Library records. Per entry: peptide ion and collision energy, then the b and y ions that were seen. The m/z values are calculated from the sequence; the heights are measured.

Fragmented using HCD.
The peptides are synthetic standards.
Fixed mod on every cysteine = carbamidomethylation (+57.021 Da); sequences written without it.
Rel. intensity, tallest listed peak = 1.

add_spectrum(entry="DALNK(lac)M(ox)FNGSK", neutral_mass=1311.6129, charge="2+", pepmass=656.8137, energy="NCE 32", ions=[(147.113, 1.000, "y1"), (187.071, 0.784, "b2"), (234.145, 0.108, "y2"), (291.166, 0.556, "y3"), (300.155, 0.336, "b3"), (350.160, 0.016, "y6(2+)"), (405.209, 0.294, "y4"), (414.198, 0.255, "b4"), (507.240, 0.317, "y8(2+)"), (552.278, 0.378, "y5"), (563.782, 0.055, "y9(2+)"), (614.314, 0.502, "b5"), (699.313, 0.510, "y6"), (899.429, 0.854, "y7"), (908.418, 0.049, "b7"), (1013.472, 0.475, "y8"), (1126.556, 0.057, "y9")])

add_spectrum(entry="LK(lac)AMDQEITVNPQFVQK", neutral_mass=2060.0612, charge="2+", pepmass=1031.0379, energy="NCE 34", ions=[(147.113, 0.392, "y1"), (275.171, 0.259, "y2"), (314.207, 1.000, "b2"), (374.240, 0.177, "y3"), (385.245, 0.553, "b3"), (516.285, 0.179, "b4"), (521.308, 0.211, "y4"), (746.420, 0.734, "y6"), (860.462, 0.263, "y7"), (1060.579, 0.184, "y9")])

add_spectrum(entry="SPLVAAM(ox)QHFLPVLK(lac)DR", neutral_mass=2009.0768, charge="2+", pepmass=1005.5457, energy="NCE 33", ions=[(175.119, 0.945, "y1"), (185.092, 0.373, "b2"), (290.146, 0.177, "y2"), (298.176, 0.827, "b3"), (397.245, 0.329, "b4"), (468.282, 0.383, "b5"), (539.319, 0.224, "b6"), (603.346, 0.228, "y4"), (799.467, 1.000, "y6"), (912.551, 0.548, "y7"), (1059.620, 0.652, "y8"), (1098.540, 0.166, "b10"), (1196.679, 0.278, "y9"), (1324.737, 0.207, "y10")])

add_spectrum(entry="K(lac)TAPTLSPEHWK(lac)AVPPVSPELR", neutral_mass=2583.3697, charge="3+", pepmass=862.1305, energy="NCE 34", ions=[(175.119, 0.564, "y1"), (288.203, 0.256, "y2"), (302.171, 0.242, "b2"), (373.208, 0.254, "b3"), (399.229, 0.064, "y7(2+)"), (447.756, 0.225, "y8(2+)"), (601.330, 0.450, "y5"), (797.452, 0.151, "y7"), (894.504, 1.000, "y8"), (993.573, 0.107, "y9"), (1064.610, 0.120, "y10"), (1106.592, 0.098, "y19(2+)"), (1264.726, 0.142, "y11"), (1320.658, 0.089, "b11"), (1450.805, 0.093, "y12")])